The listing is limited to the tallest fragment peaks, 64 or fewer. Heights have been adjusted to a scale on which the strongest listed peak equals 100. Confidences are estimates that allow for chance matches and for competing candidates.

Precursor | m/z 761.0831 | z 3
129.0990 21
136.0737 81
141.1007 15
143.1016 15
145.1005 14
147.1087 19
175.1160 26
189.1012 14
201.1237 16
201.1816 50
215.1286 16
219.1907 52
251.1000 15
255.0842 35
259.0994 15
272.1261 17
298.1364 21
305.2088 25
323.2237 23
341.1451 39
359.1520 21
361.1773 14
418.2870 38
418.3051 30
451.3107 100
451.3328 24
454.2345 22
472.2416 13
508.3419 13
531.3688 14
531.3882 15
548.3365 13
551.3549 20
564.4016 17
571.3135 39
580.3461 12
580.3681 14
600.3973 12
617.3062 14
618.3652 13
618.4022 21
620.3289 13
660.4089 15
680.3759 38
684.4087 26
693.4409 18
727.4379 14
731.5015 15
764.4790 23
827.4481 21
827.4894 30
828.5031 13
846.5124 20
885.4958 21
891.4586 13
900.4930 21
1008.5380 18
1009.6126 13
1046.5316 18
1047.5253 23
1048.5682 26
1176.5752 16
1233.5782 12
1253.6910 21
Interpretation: [+304.2054]-ILSLN[+0.9840]YEDYTAEIK[+304.2054]
Match confidence: 95%
Could also be: nothing close
Mods: an iTRAQ 8-plex tag on the N-terminus, deamidation on N5 and an iTRAQ 8-plex tag on K14; Elemental formula: C90[13C]14H165N21[15N]2O33; Mass error: -3.3 ppm; Bond coverage: 8 of 13; Measured neutral mass: 2280.227 Da; Order not shown by the fragments: I1-L2, Y6-T10
Assigned peaks: {"y1": 451.3107, "y2": 564.4016, "y3": 693.4409, "y4": 764.4790, "b2": 531.3882, "b3": 618.4022, "b4": 731.5015, "b5": 846.5124, "b3-H2O": 600.3973, "b5-H2O": 828.5031, "imm. Y": 136.0737, "intact tag": 305.2088}

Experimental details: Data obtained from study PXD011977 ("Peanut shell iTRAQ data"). Organism: Arachis hypogaea. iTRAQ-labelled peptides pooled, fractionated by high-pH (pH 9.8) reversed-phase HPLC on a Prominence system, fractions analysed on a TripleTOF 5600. Recorded for this sample: run type: fraction series; material: shell; extract: high-pH reversed-phase peptide fraction; itraq channels: mixed treatment conditions. The digestion used trypsin. Run on TripleTOF 5600.